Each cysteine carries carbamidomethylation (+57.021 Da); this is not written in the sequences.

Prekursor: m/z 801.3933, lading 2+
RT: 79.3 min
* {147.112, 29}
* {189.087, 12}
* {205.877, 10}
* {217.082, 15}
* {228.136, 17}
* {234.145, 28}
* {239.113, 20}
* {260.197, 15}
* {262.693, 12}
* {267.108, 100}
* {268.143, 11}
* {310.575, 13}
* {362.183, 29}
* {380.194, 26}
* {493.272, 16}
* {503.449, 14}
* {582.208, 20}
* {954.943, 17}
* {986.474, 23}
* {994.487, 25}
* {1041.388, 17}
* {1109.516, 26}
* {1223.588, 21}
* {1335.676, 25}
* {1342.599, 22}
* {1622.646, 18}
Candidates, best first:
- HEIIDGGYVQDDIK | very likely
Mods: none; Molecular formula: C70H108N18O25; Calculated mass: 1600.7733 Da; Mass error: -0.8 ppm; From protein: Alkyl hydroperoxide reductase subunit F (B9G79_06680, A0A1Z3N739); Position in protein: 151-164; Protein's organism: Bdellovibrio bacteriovorus; Order not shown by the fragments: H1-E2, G6-D12
Interpreted peaks:
y1+: 147.112
y2+: 260.197
y9+: 994.487
y10+: 1109.516
y12+: 1335.676
b2+: 267.108
b3+: 380.194
b4+: 493.272
b12+: 1342.599
b3-H2O+: 362.183
a2+: 239.113
internal VQ: 228.136

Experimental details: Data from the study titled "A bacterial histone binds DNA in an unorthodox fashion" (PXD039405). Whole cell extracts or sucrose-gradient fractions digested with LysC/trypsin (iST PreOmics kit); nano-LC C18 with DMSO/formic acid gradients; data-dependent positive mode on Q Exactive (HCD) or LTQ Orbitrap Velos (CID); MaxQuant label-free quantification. Sample conditions: organism: Bdellovibrio bacteriovorus; material: cells; extract: whole cell extract; method: Q Exactive, HCD, 120 min gradient. Digestion of the proteins employed trypsin. For these spectra the fragmentation method was HCD.